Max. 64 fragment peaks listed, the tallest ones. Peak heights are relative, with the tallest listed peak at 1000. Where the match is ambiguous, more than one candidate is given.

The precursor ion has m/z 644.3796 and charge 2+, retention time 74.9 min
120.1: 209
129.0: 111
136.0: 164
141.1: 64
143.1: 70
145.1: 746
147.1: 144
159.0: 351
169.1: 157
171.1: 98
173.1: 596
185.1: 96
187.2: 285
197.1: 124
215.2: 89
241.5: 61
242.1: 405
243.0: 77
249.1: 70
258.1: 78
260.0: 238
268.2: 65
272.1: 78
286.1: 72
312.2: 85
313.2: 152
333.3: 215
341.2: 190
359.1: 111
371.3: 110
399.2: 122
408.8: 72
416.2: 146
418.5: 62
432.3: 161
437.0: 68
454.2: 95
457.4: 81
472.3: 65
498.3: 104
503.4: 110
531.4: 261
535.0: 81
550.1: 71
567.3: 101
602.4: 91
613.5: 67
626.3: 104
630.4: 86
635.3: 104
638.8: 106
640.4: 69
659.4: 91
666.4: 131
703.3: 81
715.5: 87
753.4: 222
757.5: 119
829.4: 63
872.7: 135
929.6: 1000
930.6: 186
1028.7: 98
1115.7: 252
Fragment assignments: 147.1 y(1) +K | 333.3 y(3) +SV | 432.3 y(4) +V | 531.4 y(5) +V | 757.5 y(7) +II | 872.7 y(8) +D | 437.0 y(8)²⁺ | 929.6 y(9) +G | 1028.7 y(10) +V | 1115.7 y(11) +S | 173.1 b(2) +TA | 260.0 b(3) +S | 359.1 b(4) +V | 416.2 b(5) +G | 129.0 y(1)-H2O | 242.1 b(3)-H2O | 341.2 b(4)-H2O | 626.3 b(7)-H2O | 145.1 a(2) | 635.3 prec-H2O²⁺ | 930.6 y(9) isotope
ID: TASVGDIIVVSVK, 99%
Chemical formula: C57H102N14O19; Monoisotopic mass: 1286.7446 Da; Precursor error: +0.1 ppm; Cleavages seen: 9 of 12; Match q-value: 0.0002; Protein match: Large ribosomal subunit protein uL14 (rplN, A0A147ITF5); Residues: 32-44; Neutral mass: 1286.745 Da; Residues whose order the peaks leave open: T1-A2, S11-V12

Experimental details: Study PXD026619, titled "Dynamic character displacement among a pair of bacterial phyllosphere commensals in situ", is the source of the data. Organisms in this study: Rhizobium sp. Leaf68 and Sphingomonas sp. Leaf257. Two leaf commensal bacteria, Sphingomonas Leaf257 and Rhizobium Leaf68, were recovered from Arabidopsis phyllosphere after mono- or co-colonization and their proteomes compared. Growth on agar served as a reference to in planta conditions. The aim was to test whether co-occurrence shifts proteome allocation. Proteins were digested with trypsin. Mass spectrometer: Orbitrap Fusion. Fragmentation method: HCD. Fragments were measured at unit resolution, so match them within 0.5 m/z.